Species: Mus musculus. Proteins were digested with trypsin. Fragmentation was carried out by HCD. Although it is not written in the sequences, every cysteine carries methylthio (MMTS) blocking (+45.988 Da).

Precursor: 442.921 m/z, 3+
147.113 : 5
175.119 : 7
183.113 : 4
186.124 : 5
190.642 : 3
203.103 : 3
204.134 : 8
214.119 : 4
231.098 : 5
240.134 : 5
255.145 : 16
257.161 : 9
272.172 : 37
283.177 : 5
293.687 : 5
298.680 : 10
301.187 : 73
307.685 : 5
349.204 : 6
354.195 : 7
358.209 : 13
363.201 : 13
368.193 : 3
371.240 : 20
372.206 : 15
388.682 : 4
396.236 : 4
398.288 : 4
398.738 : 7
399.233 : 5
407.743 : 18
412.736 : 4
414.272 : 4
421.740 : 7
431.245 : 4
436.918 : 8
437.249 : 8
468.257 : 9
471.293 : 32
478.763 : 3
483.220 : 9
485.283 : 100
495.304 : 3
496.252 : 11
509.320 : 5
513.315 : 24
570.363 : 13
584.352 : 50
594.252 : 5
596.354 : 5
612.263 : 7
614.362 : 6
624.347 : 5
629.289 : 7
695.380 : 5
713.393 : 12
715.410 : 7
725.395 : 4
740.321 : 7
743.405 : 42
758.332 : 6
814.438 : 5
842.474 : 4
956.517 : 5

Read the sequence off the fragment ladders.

With a charge of 3+, the precursor at m/z 442.921 amounts to 1325.741 Da as a neutral molecule.

From a start of water plus a proton (19.018), the y ions read from the C-terminal end:
y1 175.119: +156.101 = R
y2 272.172: +97.053 = P
y3 371.240: +99.068 = V
y4 485.283: +114.043 = N
y5 584.352: +99.069 = V
y6 713.393: +129.041 = E
y7 814.438: +101.045 = T
Step from the last y ion to MH+: 512.31 = an unassigned stretch

In the b series, reading runs from the N-terminus and begins at a proton (1.007):
b? 398.288: +397.281 = an unassigned stretch
b? 513.315: +115.027 = D
b? 614.362: +101.047 = T
b? 743.405: +129.043 = E
b? 842.474: +99.069 = V
b? 956.517: +114.043 = N
Last b -> MH+ - H2O (whole peptide): 352.22 = an unassigned stretch

Putting the steps together: [gap 397.281]DTEVNVPR. This is not a full sequence.

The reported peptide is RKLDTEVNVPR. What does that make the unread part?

RKL accounts for the 397.281 gap (calc. 397.280).
Total: 1325.742 Da calculated, 1325.741 Da from the precursor.

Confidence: almost certain
Ions assigned:
175.119: y1
186.124: y3^2+
190.642: b3-H2O^2+
203.103: TE-CO internal
214.119: VN internal
231.098: TE internal
255.145: y2-NH3
257.161: b4^2+
272.172: y2
298.680: b5-H2O^2+
307.685: b5^2+
363.201: b6-H2O^2+
371.240: y3
372.206: b6^2+
398.288: b3
412.736: b7-H2O^2+
421.740: b7^2+
436.918: precursor-H2O^3+
437.249: precursor-NH3^3+
468.257: y4-NH3
478.763: b8^2+
485.283: y4
495.304: b4-H2O
513.315: b4
584.352: y5
596.354: b5-H2O
614.362: b5
695.380: y6-H2O
713.393: y6
715.410: a6
725.395: b6-H2O
743.405: b6
814.438: y7
842.474: b7
956.517: b8